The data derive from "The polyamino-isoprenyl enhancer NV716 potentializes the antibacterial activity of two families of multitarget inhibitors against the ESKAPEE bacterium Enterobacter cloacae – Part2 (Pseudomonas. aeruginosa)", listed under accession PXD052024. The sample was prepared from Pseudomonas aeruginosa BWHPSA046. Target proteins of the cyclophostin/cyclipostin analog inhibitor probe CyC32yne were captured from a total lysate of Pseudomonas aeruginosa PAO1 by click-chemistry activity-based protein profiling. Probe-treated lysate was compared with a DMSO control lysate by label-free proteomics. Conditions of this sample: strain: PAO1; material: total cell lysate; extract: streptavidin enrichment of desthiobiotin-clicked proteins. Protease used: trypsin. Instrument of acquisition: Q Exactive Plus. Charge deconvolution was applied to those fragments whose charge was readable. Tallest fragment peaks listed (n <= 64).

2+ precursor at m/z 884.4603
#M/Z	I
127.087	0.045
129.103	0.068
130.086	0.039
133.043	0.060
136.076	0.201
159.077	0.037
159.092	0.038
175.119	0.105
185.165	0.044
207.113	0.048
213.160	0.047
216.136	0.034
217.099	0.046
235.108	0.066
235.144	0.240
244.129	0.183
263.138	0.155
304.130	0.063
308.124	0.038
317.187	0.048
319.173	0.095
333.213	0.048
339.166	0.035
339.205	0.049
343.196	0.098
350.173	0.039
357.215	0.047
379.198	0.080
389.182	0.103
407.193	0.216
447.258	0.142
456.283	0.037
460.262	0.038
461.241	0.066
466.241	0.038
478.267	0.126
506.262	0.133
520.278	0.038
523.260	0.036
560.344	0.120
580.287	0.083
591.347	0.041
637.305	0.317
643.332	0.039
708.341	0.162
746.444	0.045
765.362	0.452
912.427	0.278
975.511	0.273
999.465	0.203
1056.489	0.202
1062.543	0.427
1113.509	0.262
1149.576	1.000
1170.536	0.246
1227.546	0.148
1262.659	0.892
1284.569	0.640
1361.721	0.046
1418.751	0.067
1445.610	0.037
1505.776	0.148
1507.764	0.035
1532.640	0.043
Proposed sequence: VYSGVLSSGD(cam)SVLNSVK (confidence 75%)
Neutral mass: 1766.906 Da
Peak assignments:
m/z 333.21: y3+
m/z 447.26: y4+
m/z 560.34: y5+
m/z 746.44: y7+
m/z 975.51: y9+
m/z 1062.54: y10+
m/z 1149.58: y11+
m/z 1262.66: y12+
m/z 1361.72: y13+
m/z 1418.75: y14+
m/z 1505.78: y15+
m/z 263.14: b2+
m/z 350.17: b3+
m/z 407.19: b4+
m/z 506.26: b5+
m/z 129.10: y1-H2O+
m/z 130.09: y1-NH3+
m/z 523.26: y10-NH3++
m/z 389.18: b4-H2O+
m/z 235.14: a2+
m/z 379.20: a4+
m/z 478.27: a5+
m/z 185.17: internal VL-CO
m/z 213.16: internal VL
m/z 244.13: internal SGV
m/z 308.12: internal YSG
m/z 357.22: internal SGVL
m/z 136.08: imm Y